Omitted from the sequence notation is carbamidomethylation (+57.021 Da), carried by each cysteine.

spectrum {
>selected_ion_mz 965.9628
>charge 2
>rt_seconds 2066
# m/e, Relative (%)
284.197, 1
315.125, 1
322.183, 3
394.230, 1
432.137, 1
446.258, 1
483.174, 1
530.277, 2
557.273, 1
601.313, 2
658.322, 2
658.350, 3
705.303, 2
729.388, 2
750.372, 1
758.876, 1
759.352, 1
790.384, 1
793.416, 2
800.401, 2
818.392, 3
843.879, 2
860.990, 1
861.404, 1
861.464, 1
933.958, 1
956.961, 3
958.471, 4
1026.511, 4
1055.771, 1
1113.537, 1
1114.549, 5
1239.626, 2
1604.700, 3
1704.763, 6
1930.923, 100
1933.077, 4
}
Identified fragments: 322.183 = y_2; 530.277 = y_4; 557.273 = y_11^2; 601.313 = y_5; 658.350 = y_6; 729.388 = y_7; 790.384 = a_7; 800.401 = y_8; 818.392 = b_7; 843.879 = y_16-H2O^2; 956.961 = precursor-H2O^2; 1026.511 = y_10; 1113.537 = y_11; 1704.763 = y_16; 1930.923 = precursor
Likeliest peptide: LITSCGWSPEAAGAHAFR, very high
Molecular formula: C85H127N25O25S
Monoisotopic mass: 1929.9156 Da
Bonds covered: 9 of 17
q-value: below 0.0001
Taxon: Caulobacter vibrioides
Measured neutral mass: 1929.911 Da

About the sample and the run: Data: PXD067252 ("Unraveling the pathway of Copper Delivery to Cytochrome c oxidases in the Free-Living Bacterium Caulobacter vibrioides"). The sample under study is from Caulobacter vibrioides NA1000. Conditions of this sample: strain: NA1000; material: whole cells. The proteins were cleaved with trypsin. Source instrument: timsTOF Pro.